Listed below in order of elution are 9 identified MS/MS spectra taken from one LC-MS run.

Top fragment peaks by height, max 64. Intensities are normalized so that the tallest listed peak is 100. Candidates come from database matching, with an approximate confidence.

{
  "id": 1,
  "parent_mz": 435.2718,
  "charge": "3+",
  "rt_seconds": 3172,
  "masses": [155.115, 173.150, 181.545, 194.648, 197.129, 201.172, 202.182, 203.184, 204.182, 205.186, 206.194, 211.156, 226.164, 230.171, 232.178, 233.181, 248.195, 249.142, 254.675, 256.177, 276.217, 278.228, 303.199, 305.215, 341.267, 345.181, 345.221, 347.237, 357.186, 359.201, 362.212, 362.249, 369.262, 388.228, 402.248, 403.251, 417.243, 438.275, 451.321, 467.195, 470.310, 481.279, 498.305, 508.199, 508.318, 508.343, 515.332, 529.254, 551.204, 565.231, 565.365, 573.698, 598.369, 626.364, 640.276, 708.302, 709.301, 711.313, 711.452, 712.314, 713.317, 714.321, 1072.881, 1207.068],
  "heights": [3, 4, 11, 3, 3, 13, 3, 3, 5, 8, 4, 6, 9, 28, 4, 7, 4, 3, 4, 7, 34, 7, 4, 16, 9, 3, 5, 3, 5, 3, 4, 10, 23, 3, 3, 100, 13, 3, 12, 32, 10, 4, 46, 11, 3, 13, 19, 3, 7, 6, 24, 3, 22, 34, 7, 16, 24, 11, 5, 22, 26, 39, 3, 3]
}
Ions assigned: 451.321 -> y1 +K(tmtpro), 226.164 -> y1^2, 508.343 -> y2 +G, 254.675 -> y2^2, 565.365 -> y3 +G, 256.177 -> b2 +RV, 369.262 -> b3 +I, 498.305 -> b4 +E, 626.364 -> b5 +Q, 481.279 -> b4-NH3, 341.267 -> a3, 470.310 -> a4, 598.369 -> a5, 305.215 -> cleaved tag
What it could be:
1. RVIEQLGGK(tmtpro), probability 99%
PTMs: a TMTpro tag on K9
Formula: C51[13C]7H103N15[15N]2O16
Theoretical neutral mass: 1302.7944 Da
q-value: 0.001
Residues the ladder does not order: R1-V2

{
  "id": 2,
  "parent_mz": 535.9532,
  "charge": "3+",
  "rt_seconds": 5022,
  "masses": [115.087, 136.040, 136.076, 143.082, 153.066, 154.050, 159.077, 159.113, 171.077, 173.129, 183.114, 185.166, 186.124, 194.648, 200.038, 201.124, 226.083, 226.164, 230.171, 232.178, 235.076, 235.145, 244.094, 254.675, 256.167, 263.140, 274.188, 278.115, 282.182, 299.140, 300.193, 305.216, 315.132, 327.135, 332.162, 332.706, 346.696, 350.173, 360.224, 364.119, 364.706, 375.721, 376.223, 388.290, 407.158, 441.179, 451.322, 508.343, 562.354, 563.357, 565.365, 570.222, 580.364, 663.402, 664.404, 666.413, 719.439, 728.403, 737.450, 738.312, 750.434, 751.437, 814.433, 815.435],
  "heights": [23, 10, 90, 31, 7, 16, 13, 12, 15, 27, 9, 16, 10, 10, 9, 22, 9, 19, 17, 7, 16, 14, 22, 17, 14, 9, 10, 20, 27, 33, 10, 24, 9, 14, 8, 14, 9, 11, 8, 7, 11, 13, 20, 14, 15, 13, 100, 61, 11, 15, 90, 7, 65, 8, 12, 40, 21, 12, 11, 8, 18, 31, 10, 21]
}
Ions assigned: 451.322 -> y1 +K(tmtpro), 226.164 -> y1^2, 508.343 -> y2 +G, 254.675 -> y2^2, 565.365 -> y3 +G, 666.413 -> y4 +T, 737.450 -> y5 +A, 201.124 -> b2 +IS, 300.193 -> b3 +V, 719.439 -> y5-H2O, 360.224 -> y5-H2O^2, 183.114 -> b2-H2O, 282.182 -> b3-H2O, 173.129 -> a2, 159.077 -> int TG, 226.083 -> int NE-H2O, 235.145 -> int VY-CO, 244.094 -> int NE, 263.140 -> int VY, 278.115 -> int YN, 299.140 -> int YY-CO, 315.132 -> int NEA, 327.135 -> int YY, 332.162 -> int SVY-H2O, 350.173 -> int SVY, 407.158 -> int YNE, 441.179 -> int YYN, 570.222 -> int YYNE, 136.076 -> immonium Y, 305.216 -> cleaved tag
What it could be:
1. ISVYYNEATGGK(tmtpro), probability 99%
PTMs: a TMTpro tag on K12
Formula: C66[13C]7H113N15[15N]2O23
Theoretical neutral mass: 1604.8371 Da
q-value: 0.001
Residues the ladder does not order: I1-S2, Y4-E7

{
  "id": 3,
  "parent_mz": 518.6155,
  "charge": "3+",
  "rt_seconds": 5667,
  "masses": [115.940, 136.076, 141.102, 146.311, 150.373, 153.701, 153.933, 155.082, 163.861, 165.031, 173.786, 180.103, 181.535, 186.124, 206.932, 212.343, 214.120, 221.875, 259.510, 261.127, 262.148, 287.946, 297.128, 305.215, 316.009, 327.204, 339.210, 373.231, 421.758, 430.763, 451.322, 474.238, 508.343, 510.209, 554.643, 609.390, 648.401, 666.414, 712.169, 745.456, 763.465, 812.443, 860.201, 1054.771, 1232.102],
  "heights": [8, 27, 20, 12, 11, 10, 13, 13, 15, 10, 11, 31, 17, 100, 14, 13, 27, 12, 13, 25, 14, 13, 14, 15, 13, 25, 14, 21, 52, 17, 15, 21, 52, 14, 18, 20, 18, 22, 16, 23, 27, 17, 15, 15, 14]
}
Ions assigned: 451.322 -> y1 +K(tmtpro), 508.343 -> y2 +G, 609.390 -> y3 +T, 666.414 -> y4 +G, 763.465 -> y5 +P, 430.763 -> y6^2 +P, 214.120 -> b2 +NV, 327.204 -> b3 +L, 474.238 -> b4 +M(ox), 648.401 -> y4-H2O, 745.456 -> y5-H2O, 373.231 -> y5-H2O^2, 421.758 -> y6-H2O^2, 186.124 -> a2, 155.082 -> int GP, 261.127 -> int LM(ox), 136.076 -> immonium Y, 305.215 -> cleaved tag
What it could be:
1. NVLM(ox)YGPPGTGK(tmtpro), probability 99%
PTMs: oxidation on M4 and a TMTpro tag on K12
Formula: C63[13C]7H113N15[15N]2O20S
Theoretical neutral mass: 1552.8244 Da
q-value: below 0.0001
Residues the ladder does not order: N1-V2, Y5-G6

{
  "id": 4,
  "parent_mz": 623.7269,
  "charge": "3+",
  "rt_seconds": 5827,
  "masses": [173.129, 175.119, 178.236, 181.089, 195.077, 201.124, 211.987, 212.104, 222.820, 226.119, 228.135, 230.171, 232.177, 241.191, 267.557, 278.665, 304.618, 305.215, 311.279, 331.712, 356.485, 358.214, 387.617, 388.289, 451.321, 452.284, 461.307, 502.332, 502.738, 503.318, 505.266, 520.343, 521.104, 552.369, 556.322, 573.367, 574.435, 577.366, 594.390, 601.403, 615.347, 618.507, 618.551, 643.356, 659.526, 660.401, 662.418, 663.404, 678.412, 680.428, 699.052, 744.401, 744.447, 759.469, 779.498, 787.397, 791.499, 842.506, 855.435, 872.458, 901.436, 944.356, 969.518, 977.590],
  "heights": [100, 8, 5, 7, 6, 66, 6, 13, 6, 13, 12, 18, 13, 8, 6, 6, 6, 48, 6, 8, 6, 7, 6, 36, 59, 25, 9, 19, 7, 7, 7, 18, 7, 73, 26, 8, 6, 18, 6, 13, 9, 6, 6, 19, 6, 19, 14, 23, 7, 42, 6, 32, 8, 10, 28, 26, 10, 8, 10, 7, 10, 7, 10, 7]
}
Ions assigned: 451.321 -> y1 +K(tmtpro), 552.369 -> y2 +T, 680.428 -> y3 +Q, 779.498 -> y4 +V, 201.124 -> b2 +SL, 977.590 -> b7, 662.418 -> y3-H2O, 663.404 -> y3-NH3, 331.712 -> y3-H2O^2, 173.129 -> a2, 577.366 -> int SK(tmtpro)G, 678.412 -> int SK(tmtpro)GT, 305.215 -> cleaved tag
What it could be:
1. SLVSK(tmtpro)GTLVQTK(tmtpro), probability 99%
PTMs: a TMTpro tag on K5 and a TMTpro tag on K12
Formula: C71[13C]14H151N17[15N]4O24
Theoretical neutral mass: 1868.1592 Da
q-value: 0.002
Residues the ladder does not order: S1-L2, V3-T7

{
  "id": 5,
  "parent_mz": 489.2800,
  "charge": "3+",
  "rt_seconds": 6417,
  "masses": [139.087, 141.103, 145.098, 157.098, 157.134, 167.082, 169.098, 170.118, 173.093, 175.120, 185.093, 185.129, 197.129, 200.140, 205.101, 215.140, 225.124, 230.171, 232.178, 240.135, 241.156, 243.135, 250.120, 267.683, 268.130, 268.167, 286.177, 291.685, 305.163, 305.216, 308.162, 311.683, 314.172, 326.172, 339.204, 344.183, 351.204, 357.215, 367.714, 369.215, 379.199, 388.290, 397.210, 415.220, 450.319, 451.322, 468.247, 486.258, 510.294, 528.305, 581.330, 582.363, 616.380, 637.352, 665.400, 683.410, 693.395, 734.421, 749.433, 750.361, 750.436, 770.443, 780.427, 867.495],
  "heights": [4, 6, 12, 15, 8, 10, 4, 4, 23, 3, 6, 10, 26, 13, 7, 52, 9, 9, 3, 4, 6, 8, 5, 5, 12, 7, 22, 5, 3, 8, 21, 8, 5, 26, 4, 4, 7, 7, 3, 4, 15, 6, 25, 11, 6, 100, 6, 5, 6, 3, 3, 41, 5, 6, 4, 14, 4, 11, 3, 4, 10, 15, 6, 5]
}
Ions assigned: 451.322 -> y1 +K(tmtpro), 582.363 -> y2 +M, 291.685 -> y2^2, 683.410 -> y3 +T, 770.443 -> y4 +S, 867.495 -> y5 +P, 243.135 -> b2 +EI, 344.183 -> b3 +T, 415.220 -> b4 +A, 528.305 -> b5 +L, 665.400 -> y3-H2O, 225.124 -> b2-H2O, 326.172 -> b3-H2O, 397.210 -> b4-H2O, 510.294 -> b5-H2O, 581.330 -> b6-H2O, 215.140 -> a2, 141.103 -> int AP-CO, 145.098 -> int TA-CO, 157.098 -> int PS-CO, 157.134 -> int AL-CO, 167.082 -> int PS-H2O, 169.098 -> int AP, 173.093 -> int TA, 185.093 -> int PS, 185.129 -> int AL, 268.167 -> int ITA-H2O, 286.177 -> int ITA, 357.215 -> int TALA, 369.215 -> int LAPS, 305.216 -> cleaved tag
What it could be:
1. EITALAPSTMK(tmtpro), probability 99%
PTMs: a TMTpro tag on K11
Formula: C58[13C]7H113N13[15N]2O20S
Theoretical neutral mass: 1464.8183 Da
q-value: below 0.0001
Residues the ladder does not order: E1-I2

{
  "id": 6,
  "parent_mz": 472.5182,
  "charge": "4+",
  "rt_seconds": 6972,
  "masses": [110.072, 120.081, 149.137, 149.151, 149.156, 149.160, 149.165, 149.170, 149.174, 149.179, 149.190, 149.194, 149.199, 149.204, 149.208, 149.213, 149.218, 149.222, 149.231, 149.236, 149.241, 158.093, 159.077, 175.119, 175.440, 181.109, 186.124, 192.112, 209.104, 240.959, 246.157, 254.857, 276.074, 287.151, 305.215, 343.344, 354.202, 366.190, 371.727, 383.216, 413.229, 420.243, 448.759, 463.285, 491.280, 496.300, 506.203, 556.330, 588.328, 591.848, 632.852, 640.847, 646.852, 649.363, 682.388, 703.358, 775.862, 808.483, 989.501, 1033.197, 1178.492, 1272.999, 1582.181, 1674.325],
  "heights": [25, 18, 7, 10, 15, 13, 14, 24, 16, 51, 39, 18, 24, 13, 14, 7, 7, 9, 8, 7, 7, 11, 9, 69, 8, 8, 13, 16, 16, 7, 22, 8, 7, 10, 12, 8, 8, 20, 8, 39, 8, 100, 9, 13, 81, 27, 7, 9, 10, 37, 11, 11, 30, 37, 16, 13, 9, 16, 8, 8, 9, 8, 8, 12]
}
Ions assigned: 175.119 -> y1 +R, 246.157 -> y2 +A, 383.216 -> y3 +H, 192.112 -> y3^2, 496.300 -> y4 +I, 808.483 -> y7 +VNV, 556.330 -> y9^2 +FR, 591.848 -> y10^2 +A, 649.363 -> y11^2 +D, 420.243 -> b1 +(tmtpro)-N(deam), 491.280 -> b2 +A, 646.852 -> b9^2, 158.093 -> y1-NH3, 366.190 -> y3-NH3, 640.847 -> y11-NH3^2, 463.285 -> a2, 181.109 -> int HA-CO, 209.104 -> int HA, 110.072 -> immonium H, 120.081 -> immonium F, 305.215 -> cleaved tag
What it could be:
1. (tmtpro)-N(deam)AVDAFRVNVIHAR, probability 99%
PTMs: a TMTpro tag on the N-terminus and deamidation on N1
Formula: C77[13C]7H136N24[15N]2O23
Theoretical neutral mass: 1886.0447 Da
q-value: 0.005
Residues the ladder does not order: F6-R7, V8-N9

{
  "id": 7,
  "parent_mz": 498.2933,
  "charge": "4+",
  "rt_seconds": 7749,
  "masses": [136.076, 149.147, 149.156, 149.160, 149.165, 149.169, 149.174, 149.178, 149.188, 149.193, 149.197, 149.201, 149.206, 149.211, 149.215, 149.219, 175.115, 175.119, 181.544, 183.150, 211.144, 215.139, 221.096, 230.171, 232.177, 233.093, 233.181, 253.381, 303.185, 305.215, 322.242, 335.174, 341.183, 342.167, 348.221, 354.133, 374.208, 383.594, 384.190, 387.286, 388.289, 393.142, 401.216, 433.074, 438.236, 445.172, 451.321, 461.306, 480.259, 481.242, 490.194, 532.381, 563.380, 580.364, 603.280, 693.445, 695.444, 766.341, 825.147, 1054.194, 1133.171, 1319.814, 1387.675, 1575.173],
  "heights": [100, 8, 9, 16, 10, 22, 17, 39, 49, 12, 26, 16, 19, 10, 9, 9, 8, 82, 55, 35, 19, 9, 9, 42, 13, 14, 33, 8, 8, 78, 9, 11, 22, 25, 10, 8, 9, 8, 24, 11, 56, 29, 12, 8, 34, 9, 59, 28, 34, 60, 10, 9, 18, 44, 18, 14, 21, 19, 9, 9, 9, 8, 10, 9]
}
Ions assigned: 451.321 -> y1 +K(tmtpro), 580.364 -> y2 +E, 693.445 -> y3 +L, 563.380 -> y4^2 +K(tmtpro), 393.142 -> b3 +YND, 490.194 -> b4 +P, 603.280 -> b5 +I, 766.341 -> b6 +Y, 374.208 -> int PIY, 695.444 -> int YVK(tmtpro), 136.076 -> immonium Y, 305.215 -> cleaved tag
What it could be:
1. YNDPIYVK(tmtpro)LEK(tmtpro), probability 99%
PTMs: a TMTpro tag on K8 and a TMTpro tag on K11
Formula: C81[13C]14H150N16[15N]4O25
Theoretical neutral mass: 1989.1432 Da
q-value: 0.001
Residues the ladder does not order: Y1-D3

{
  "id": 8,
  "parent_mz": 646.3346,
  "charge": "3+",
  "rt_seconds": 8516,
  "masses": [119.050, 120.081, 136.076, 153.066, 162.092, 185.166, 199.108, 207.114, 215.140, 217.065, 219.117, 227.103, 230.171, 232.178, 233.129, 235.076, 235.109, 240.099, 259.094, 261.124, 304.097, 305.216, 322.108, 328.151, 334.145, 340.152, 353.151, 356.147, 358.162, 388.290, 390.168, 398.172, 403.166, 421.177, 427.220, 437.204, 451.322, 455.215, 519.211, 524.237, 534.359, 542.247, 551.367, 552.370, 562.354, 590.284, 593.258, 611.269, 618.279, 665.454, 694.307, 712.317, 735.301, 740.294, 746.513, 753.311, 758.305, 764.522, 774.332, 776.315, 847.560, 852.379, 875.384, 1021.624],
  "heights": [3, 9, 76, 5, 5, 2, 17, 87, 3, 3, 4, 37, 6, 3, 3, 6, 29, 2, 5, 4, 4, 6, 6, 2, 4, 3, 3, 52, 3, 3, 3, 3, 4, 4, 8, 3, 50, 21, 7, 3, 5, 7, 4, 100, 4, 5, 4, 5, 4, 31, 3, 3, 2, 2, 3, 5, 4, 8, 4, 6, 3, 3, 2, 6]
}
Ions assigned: 451.322 -> y1 +K(tmtpro), 552.370 -> y2 +T, 665.454 -> y3 +L, 764.522 -> y4 +V, 235.109 -> b2 +SF, 398.172 -> b3 +Y, 753.311 -> b6 +PEE, 852.379 -> b7 +V, 534.359 -> y2-H2O, 746.513 -> y4-H2O, 847.560 -> y5-CH4SO, 1021.624 -> y7-CH4SO, 735.301 -> b6-H2O, 207.114 -> a2, 199.108 -> int PE-CO, 215.140 -> int LT, 217.065 -> int SM(ox)-H2O, 227.103 -> int PE, 233.129 -> int YP-CO, 235.076 -> int SM(ox), 259.094 -> int EE, 261.124 -> int YP, 304.097 -> int SSM(ox)-H2O, 322.108 -> int SSM(ox), 334.145 -> int SM(ox)V, 340.152 -> int EEV-H2O, 356.147 -> int PEE, 358.162 -> int EEV, 390.168 -> int YPE, 421.177 -> int VSSM(ox), 455.215 -> int PEEV, 519.211 -> int YPEE, 542.247 -> int PEEVS, 120.081 -> immonium F, 136.076 -> immonium Y, 305.216 -> cleaved tag
What it could be:
1. SFYPEEVSSM(ox)VLTK(tmtpro), probability 99%
PTMs: oxidation on M10 and a TMTpro tag on K14
Formula: C81[13C]7H138N16[15N]2O28S
Theoretical neutral mass: 1935.9824 Da
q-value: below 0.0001
Residues the ladder does not order: S1-F2, P4-E6, S8-M10

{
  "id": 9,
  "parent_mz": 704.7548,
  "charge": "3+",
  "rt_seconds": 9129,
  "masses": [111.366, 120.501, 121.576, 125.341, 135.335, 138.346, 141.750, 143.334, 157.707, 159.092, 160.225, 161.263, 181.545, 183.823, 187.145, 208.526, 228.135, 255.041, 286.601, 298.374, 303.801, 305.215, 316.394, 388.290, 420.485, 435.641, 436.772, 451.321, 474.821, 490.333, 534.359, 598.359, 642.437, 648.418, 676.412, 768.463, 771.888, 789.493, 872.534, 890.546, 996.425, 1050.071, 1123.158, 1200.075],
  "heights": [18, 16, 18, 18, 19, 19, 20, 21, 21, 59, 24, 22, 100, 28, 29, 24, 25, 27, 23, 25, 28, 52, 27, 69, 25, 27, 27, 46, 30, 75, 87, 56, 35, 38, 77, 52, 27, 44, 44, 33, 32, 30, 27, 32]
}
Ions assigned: 451.321 -> y1 +K(tmtpro), 598.359 -> y2 +M(ox), 768.463 -> y4 +GI, 490.333 -> b2 +K(tmtpro)G, 676.412 -> b3 +W, 789.493 -> b4 +L, 890.546 -> b5 +T, 534.359 -> y2-CH4SO, 872.534 -> b5-H2O, 436.772 -> b5-H2O^2, 648.418 -> a3, 159.092 -> immonium W, 305.215 -> cleaved tag
What it could be:
1. K(tmtpro)GWLTINNIGIM(ox)K(tmtpro), probability 95%
PTMs: a TMTpro tag on K1, oxidation on M12 and a TMTpro tag on K13
Formula: C84[13C]14H164N20[15N]4O24S
Theoretical neutral mass: 2111.2422 Da
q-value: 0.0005
Residues the ladder does not order: K1-G2, I6-I9, G10-I11

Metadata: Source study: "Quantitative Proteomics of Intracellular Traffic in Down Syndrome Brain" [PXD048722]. Origin (species): Mus musculus. Sample details: strain: Ts65Dn x B6C3F1 offspring; material: cerebral cortex synaptic fraction; extract: Triton-insoluble synaptic fraction. Digestion enzyme: trypsin. For these measurements the instrument was Orbitrap Fusion.